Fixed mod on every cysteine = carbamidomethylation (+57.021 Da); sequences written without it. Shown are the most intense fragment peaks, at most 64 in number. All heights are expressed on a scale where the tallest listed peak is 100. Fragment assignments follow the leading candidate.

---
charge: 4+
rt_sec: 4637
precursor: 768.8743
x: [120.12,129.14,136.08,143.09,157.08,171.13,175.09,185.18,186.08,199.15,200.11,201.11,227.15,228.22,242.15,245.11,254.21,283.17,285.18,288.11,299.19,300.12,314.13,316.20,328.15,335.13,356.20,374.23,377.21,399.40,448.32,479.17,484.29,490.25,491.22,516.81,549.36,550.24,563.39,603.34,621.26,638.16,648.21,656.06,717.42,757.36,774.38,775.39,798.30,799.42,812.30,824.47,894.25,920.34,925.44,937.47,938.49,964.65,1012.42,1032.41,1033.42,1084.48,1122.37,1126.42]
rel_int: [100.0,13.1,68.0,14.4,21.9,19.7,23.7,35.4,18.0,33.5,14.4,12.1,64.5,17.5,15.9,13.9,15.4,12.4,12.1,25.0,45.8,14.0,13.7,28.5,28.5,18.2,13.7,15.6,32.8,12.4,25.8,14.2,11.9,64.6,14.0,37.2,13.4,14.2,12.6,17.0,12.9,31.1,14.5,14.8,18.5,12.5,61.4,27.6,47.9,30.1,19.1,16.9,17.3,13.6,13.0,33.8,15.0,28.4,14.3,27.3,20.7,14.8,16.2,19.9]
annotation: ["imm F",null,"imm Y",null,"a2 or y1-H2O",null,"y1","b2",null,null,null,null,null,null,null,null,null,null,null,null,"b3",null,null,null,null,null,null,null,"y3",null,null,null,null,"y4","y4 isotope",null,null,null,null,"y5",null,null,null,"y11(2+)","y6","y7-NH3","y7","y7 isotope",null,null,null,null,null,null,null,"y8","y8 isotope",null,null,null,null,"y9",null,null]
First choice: LANAGLDYYNHNLDTSPEFYGNIITTR
Conf.: very likely
Mods: none
Chemical formula: C137H202N36O45
Matched intensity: 40%
Bond coverage: 11 of 26
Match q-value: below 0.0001
Observed mass: 3071.468 Da

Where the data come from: Sample: Salmonella phage SPN3US. Conditions of this sample: material: cells; medium: M9CA medium with glucose. Digest: trypsin. Spectra were acquired on Orbitrap Fusion Lumos. Fragment tolerance: 0.5 m/z.